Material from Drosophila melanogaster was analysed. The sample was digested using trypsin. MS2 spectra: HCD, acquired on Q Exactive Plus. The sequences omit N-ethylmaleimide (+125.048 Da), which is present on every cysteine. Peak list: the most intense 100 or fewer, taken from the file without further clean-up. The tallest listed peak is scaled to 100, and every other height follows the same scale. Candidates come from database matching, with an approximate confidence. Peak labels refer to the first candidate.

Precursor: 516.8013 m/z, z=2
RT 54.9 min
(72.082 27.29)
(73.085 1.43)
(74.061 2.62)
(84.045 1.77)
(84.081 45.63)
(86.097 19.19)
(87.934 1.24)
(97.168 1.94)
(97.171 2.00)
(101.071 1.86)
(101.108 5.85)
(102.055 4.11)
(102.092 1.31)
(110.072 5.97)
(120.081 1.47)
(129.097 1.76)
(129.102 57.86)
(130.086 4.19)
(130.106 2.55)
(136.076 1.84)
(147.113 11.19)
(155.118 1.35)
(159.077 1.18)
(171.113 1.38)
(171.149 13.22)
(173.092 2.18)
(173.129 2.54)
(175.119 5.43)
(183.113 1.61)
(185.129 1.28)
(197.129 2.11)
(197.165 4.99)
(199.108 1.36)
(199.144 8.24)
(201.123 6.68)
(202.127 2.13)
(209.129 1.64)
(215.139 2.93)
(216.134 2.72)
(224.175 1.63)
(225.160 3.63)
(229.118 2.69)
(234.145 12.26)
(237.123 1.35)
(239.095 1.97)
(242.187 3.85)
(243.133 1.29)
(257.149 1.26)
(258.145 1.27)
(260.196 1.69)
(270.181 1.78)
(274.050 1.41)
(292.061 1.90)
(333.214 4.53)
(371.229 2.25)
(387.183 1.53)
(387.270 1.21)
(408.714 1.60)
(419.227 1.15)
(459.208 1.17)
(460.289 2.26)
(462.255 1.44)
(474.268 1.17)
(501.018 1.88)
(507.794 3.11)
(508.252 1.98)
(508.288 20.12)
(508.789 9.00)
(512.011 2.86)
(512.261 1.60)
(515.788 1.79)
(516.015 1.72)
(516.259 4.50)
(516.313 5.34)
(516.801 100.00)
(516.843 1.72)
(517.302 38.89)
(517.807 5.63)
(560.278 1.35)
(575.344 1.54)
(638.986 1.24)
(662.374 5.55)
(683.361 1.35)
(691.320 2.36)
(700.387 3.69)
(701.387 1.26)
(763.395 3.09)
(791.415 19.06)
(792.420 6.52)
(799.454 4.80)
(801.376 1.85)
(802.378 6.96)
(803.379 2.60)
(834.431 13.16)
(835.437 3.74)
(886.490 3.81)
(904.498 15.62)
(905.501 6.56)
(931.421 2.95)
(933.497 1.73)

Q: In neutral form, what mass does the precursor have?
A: 1031.588 Da [(m/z − 1.00728) × 2].

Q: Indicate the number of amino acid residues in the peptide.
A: It has 9 residues.

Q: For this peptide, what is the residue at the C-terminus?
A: Lysine, i.e. K.

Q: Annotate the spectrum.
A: 147.113 y1, 234.145 y2, 333.214 y3, 462.255 y4, 575.344 y5, 662.374 y6, 791.415 y7, 904.498 y8, 242.187 b2, 371.229 b3, 700.387 b6, 799.454 b7, 886.490 b8, 129.102 y1-H2O, 130.086 y1-NH3, 216.134 y2-H2O, 224.175 b2-H2O, 225.160 b2-NH3, 683.361 b6-NH3, 101.108 a1, 507.794 precursor-H2O 2+, 508.288 precursor-NH3 2+, 516.801 precursor 2+, 459.208 internal ESLE, 72.082 imm V, 84.045 imm E-H2O, 84.081 imm K-NH3, 86.097 imm L/I, 102.055 imm E, 73.085 imm V M+1, 130.106 y1-H2O M+1, 508.789 precursor-NH3 2+ M+1, 517.302 precursor 2+ M+1, 517.807 precursor 2+ M+2, 701.387 b6 M+1, 792.420 y7 M+1, 905.501 y8 M+1

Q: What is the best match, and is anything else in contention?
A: KLESLEVSK
Assignment confidence: near certain, 99%

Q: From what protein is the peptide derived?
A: Structural maintenance of chromosomes protein (glu, Q9V3A7), residues 450 to 458.

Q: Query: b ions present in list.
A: b2, b3, b6, b7 and b8.

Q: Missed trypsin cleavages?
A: 1 missed: after K1.

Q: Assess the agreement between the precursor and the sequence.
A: Theory gives m/z 516.8004; the error is then +1.7 ppm.